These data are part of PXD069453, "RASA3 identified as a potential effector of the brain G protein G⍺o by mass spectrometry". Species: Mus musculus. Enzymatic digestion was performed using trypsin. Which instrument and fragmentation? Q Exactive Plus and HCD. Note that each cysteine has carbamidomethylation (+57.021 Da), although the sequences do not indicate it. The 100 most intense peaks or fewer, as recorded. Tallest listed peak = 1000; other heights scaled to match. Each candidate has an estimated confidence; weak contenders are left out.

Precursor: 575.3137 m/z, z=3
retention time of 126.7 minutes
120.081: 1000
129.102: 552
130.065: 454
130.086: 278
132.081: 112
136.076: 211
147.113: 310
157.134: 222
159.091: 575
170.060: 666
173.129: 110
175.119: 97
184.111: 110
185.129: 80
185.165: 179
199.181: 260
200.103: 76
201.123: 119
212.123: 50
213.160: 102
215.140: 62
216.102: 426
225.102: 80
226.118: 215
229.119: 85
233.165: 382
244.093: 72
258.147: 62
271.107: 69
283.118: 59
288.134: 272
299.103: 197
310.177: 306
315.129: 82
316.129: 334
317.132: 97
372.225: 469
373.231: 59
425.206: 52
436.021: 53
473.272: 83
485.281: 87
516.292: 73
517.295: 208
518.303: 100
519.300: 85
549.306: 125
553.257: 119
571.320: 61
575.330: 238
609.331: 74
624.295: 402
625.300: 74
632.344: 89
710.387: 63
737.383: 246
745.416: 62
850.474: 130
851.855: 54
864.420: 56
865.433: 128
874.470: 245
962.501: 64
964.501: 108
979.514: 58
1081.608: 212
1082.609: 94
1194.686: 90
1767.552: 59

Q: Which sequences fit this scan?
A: {"FIDKQLELLAQDYK": 0.99}

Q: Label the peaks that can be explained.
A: 147.11: y1, 310.18: y2, 425.21: y3, 553.26: y4, 624.30: y5, 737.38: y6, 850.47: y7, 979.51: y8, 632.34: b5, 745.42: b6, 874.47: b7, 129.10: y1-H2O, 130.09: y1-NH3, 962.50: y8-NH3, 485.28: b8-H2O(2+), 233.17: a2, 315.13: internal AQD, 120.08: Imm-F, 136.08: Imm-Y, 625.30: y5 isotope

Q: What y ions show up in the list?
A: y1, y2, y3, y4, y5, y6, y7 and y8.

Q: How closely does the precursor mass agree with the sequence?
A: m/z (calc) = 575.3137; error = 0.0 ppm.